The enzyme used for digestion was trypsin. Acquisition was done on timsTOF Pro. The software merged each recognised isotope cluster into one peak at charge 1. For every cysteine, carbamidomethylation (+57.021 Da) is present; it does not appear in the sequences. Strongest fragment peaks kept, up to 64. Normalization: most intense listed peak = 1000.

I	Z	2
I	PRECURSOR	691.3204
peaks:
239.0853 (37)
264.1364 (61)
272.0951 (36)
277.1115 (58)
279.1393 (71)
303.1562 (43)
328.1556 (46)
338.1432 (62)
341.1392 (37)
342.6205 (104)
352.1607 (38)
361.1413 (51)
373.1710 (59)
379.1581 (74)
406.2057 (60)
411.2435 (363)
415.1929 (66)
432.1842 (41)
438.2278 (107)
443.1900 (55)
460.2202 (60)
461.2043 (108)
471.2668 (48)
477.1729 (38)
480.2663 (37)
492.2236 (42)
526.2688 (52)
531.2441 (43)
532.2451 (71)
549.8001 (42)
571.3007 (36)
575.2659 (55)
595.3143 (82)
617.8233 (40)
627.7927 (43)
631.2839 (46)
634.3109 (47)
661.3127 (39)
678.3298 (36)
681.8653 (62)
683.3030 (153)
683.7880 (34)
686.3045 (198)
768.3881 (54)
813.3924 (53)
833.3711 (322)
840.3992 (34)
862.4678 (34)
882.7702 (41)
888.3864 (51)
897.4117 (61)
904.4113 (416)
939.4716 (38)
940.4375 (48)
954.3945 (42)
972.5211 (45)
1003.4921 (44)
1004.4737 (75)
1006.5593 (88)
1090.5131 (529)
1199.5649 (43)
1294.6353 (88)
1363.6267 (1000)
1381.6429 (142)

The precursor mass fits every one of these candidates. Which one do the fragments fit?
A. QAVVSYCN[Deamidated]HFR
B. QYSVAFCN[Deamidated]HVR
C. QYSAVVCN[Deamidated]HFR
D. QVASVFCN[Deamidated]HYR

B

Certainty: 0.99
Peak identities: 264.1364 is a2; 352.1607 is N[Deamidated]HV internal; 379.1581 is b3; 411.2435 is y3; 460.2202 is b4-H2O; 461.2043 is b4-NH3; 526.2688 is y4; 532.2451 is b5-NH3; 678.3298 is b6-H2O; 686.3045 is y5; 833.3711 is y6; 904.4113 is y7; 1003.4921 is y8; 1090.5131 is y9